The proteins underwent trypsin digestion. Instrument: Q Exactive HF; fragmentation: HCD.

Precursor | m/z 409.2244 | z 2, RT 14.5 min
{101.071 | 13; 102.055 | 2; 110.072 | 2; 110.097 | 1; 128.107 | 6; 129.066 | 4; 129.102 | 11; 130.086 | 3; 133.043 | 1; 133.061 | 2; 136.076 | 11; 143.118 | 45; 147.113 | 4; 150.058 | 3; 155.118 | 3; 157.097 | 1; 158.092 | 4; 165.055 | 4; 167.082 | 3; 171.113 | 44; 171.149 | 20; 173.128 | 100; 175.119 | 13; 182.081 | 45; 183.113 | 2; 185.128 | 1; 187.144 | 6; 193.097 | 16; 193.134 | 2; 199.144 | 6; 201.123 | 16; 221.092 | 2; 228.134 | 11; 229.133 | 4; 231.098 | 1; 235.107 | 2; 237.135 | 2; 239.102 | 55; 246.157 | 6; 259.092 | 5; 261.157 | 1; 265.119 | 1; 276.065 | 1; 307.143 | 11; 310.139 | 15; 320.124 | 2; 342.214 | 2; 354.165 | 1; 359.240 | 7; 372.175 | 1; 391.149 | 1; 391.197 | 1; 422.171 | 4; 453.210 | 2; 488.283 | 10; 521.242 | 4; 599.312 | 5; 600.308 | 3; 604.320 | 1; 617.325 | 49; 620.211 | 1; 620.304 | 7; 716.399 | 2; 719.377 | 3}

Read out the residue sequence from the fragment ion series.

The precursor ion at m/z 409.2244 carries charge 2+, so its neutral mass is 816.434 Da.

y series read C-terminus first; origin at water plus a proton (19.018):
y1 175.119: +156.101 = R
y2 246.157: +71.038 = A
y3 359.240: +113.083 = L/I
y4 488.283: +129.043 = E
y5 617.325: +129.042 = E
y6 716.399: +99.074 = V
Final y -> MH+: 101.04 = T

Sequence matched: TVEEIAR (theoretical mass 816.434 Da). The ladders do not distinguish L from I.

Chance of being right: 99%
Fragment assignments:
a_2: 173.128
y_5: 617.325
b_2: 201.123
y_1: 175.119
y_4: 488.283
y_3: 359.240
y_2: 246.157
y_5-H2O: 599.312
y_2-NH3: 229.133
y_1-NH3: 158.092
b_2-H2O: 183.113
y_6: 716.399
y_3-NH3: 342.214
imm E: 102.055
int EEI-H2O: 354.165
int EEI: 372.175